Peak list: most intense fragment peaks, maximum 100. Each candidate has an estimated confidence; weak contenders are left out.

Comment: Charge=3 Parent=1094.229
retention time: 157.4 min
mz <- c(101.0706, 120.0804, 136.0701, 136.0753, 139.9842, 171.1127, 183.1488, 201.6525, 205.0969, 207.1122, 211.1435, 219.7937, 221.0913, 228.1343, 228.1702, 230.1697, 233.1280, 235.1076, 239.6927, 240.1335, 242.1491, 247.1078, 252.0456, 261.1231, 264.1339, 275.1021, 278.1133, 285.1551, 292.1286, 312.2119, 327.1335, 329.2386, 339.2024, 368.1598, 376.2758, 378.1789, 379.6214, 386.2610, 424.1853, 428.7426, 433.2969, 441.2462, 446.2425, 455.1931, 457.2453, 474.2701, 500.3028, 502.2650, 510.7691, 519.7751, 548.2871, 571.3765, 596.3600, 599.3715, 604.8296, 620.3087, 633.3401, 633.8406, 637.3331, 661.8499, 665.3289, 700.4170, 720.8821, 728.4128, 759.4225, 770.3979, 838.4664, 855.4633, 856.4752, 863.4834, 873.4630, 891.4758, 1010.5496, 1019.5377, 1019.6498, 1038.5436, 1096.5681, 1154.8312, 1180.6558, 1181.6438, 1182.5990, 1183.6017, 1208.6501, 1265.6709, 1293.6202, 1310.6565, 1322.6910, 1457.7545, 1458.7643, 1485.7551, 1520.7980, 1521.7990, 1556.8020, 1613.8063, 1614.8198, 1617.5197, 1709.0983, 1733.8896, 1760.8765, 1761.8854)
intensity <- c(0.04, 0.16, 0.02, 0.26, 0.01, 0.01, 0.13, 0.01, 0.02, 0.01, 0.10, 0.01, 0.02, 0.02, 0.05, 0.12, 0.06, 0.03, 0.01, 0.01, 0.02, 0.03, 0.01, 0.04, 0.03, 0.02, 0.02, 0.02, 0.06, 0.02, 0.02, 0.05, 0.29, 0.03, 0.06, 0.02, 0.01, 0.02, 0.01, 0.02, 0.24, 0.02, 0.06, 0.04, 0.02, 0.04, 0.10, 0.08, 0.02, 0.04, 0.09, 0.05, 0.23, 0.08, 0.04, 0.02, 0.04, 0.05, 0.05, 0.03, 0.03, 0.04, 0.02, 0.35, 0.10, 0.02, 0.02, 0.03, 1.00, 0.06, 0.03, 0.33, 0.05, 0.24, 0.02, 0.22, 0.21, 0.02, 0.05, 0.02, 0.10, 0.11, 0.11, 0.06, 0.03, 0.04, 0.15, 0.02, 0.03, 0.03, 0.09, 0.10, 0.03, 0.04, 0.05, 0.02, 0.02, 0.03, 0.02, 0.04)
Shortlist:
1. [TMT6plex]-VGNVEYFGLGGYAGFPLQYYPYYGK[TMT6plex] | secure, 99%
Mods: a TMT 6/10/11-plex tag on the N-terminus and a TMT 6/10/11-plex tag on K25; Chemical formula: C155[13C]8H224N30[15N]2O40; Calculated monoisotopic mass: 3279.6687 Da; Backbone bonds with an ion: 22 of 24; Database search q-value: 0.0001; Source protein: Sodium/potassium-transporting ATPase subunit beta (ATP1B1, A0ABI7W9M3); Location: 224-248; Organism: Felis catus; Measured neutral mass: 3279.665 Da; Residues the ladder does not order: G8-L9, P16-L17
Interpreted peaks: 376.2758 y1, 433.2969 y2, 596.3600 y3, 759.4225 y4, 856.4752 y5, 428.7426 y5++, 1019.5377 y6, 1182.5990 y7, 1310.6565 y8, 1520.7980 y10, 329.2386 b1, 386.2610 b2, 500.3028 b3, 599.3715 b4, 728.4128 b5, 891.4758 b6, 1038.5436 b7, 1208.6501 b9, 1265.6709 b10, 1322.6910 b11, 1485.7551 b12, 1556.8020 b13, 1613.8063 b14, 1760.8765 b15, 873.4630 b6-H2O, 571.3765 a4, 700.4170 a5, 863.4834 a6, 1010.5496 a7, 1180.6558 a9, 1457.7545 a12, 171.1127 int(GL), 183.1488 int(PL-CO), 205.0969 int(FG), 207.1122 int(YA-CO), 211.1435 int(PL), 221.0913 int(GY), 228.1343 int(GLG), 233.1280 int(YP-CO), 235.1076 int(YA), 242.1491 int(LQ), 261.1231 int(YP), 264.1339 int(QY-CO), 278.1133 int(GGY), 285.1551 int(GLGG), 292.1286 int(QY), 327.1335 int(YY), 339.2024 int(PLQ), 368.1598 int(YFG), 424.1853 int(YYP), 455.1931 int(QYY), 502.2650 int(PLQY), 665.3289 int(PLQYY), 101.0706 Imm-Q, 120.0804 Imm-F, 136.0753 Imm-Y, 230.1697 intact tag, 1183.6017 y7 isotope, 1458.7643 a12 isotope, 1521.7990 y10 isotope, 1614.8198 b14 isotope, 1761.8854 b15 isotope

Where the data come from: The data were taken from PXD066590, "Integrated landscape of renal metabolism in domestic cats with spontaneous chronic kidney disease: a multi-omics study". The sample under study is from Felis catus. Conditions of this sample: material: kidney medulla. Proteins were subjected to digestion with trypsin. Which instrument? Orbitrap Fusion Lumos.